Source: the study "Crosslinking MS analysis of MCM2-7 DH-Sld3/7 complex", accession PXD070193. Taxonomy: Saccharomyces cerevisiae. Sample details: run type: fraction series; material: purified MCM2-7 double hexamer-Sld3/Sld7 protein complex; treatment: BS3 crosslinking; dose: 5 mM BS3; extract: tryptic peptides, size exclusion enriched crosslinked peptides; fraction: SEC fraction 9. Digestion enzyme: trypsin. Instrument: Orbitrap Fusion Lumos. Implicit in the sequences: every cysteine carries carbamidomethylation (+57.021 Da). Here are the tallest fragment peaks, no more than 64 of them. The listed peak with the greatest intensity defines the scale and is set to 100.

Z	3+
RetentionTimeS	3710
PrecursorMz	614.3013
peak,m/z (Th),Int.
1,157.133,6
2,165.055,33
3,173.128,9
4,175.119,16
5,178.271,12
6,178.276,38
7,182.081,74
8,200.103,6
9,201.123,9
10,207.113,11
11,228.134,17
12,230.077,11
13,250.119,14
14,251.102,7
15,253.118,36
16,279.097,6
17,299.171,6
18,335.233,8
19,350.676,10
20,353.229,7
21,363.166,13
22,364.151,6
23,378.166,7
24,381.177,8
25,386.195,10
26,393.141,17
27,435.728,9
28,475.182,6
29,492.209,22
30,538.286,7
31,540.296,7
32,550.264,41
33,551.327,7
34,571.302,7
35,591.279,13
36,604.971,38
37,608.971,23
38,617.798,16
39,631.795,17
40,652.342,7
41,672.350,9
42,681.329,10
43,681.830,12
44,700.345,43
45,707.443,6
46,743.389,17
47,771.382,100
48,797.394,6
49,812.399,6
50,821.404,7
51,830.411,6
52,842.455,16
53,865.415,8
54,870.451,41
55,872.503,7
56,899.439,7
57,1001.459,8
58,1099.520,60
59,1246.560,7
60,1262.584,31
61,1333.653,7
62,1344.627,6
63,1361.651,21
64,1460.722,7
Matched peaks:
182.081,y1
200.103,int(QA)
228.134,int(VQ)
230.077,int(ND)
251.102,int(DY-CO)
253.118,y2
279.097,int(DY)
299.171,int(VQA)
350.676,b6++
353.229,b3
363.166,y3-H2O
364.151,y3-NH3
378.166,int(DYV)
381.177,y3
386.195,b7++
393.141,int(NDY)
435.728,b8++
492.209,int(VNDY)
550.264,b10++
571.302,b5
631.795,b11++
672.350,a6
681.329,b12++
681.830,b12++ iso1
700.345,b6
743.389,a7
771.382,b7
821.404,b15-H2O++
830.411,b15++
842.455,a8
870.451,b8
1099.520,b10
1262.584,b11
1333.653,a12
1344.627,b12-NH3
1361.651,b12
1460.722,b13
Rank 1: RPVMSEAVNDYVVQAY (confidence 99%)
Mods: none | Molecular formula: C81H125N21O26S | Calculated monoisotopic mass: 1839.8825 Da | Mass error: -0.3 ppm | Matched intensity: 68% | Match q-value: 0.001 | Protein match: DNA replication licensing factor MCM7 (MCM7, P38132) | Position in protein: 649-664 | Termini: one end was not made by the enzyme